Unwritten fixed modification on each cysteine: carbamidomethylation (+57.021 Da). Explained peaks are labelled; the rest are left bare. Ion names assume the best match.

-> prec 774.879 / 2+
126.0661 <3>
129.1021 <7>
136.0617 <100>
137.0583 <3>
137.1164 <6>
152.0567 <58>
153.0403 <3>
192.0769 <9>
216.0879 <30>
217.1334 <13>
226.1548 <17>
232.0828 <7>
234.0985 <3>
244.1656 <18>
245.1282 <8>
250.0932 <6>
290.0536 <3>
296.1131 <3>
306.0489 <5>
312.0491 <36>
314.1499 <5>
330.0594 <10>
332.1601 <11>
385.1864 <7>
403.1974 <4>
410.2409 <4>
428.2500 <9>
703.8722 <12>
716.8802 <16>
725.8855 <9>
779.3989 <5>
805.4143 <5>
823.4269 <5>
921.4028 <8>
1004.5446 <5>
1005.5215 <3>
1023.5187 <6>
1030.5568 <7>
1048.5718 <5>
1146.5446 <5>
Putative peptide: no confident match
Observed mass: 1547.743 Da

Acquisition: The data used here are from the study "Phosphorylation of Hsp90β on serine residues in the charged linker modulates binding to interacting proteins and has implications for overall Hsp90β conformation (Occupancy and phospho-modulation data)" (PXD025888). Species of origin: Homo sapiens. Mass spectrometer: Orbitrap Fusion.